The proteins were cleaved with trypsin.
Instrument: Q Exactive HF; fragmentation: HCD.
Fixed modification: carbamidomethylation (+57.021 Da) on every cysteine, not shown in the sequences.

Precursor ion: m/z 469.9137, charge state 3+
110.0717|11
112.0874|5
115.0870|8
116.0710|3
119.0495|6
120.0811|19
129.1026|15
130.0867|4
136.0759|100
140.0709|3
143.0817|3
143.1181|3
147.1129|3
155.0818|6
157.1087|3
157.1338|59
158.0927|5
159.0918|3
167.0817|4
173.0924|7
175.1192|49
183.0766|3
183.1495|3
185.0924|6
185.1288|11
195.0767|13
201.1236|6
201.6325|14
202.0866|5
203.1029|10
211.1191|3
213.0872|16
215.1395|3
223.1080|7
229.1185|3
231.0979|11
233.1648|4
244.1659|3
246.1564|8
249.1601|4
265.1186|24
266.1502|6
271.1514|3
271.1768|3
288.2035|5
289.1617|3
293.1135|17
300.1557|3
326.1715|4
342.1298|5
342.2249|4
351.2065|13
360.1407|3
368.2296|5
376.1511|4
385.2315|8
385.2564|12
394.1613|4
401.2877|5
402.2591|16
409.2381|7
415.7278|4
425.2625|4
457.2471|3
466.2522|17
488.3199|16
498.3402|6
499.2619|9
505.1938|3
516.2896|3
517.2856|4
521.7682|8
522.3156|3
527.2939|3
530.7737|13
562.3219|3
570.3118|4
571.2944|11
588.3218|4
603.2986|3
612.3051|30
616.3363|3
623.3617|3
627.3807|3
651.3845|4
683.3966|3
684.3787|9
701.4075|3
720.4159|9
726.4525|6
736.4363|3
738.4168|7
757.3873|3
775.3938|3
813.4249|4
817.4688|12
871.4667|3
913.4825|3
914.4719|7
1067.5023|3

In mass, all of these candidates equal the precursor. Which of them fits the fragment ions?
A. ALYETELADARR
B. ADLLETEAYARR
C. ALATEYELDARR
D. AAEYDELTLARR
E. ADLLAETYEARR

A (ALYETELADARR). Matched b and y ions stand at 12 for A, 4 for B, 6 for C, 4 for D and 5 for E.

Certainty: 99%
Ion assignments: 136.0759 = Imm-Y, 157.1338 = a2, 175.1192 = y1, 612.3051 = y10++, 265.1186 = int(YE-CO), 293.1135 = int(YE), 466.2522 = y8++, 213.0872 = int(ET-H2O), 402.2591 = y3, 201.6325 = y3++, 530.7737 = y9++, 351.2065 = y6++, 571.2944 = y5-NH3, 185.1288 = b2, 231.0979 = int(ET), 203.1029 = int(ET-CO), 684.3787 = y6-NH3, 521.7682 = y9-H2O++, 385.2315 = y3-NH3, 914.4719 = y8-NH3, 112.0874 = Imm-R-NH3, 158.0927 = y1-NH3, 342.1298 = int(ETE-H2O), 588.3218 = y5, 570.3118 = y5-H2O, 813.4249 = y7-NH3, 376.1511 = int(YET-H2O), 394.1613 = int(YET), 415.7278 = y7++, 517.2856 = y4, 157.1087 = y1-H2O, 360.1407 = int(ETE), 603.2986 = y10-H2O++, 701.4075 = y6, 457.2471 = y8-H2O++, 913.4825 = y8-H2O, 300.1557 = int(LAD), 683.3966 = y6-H2O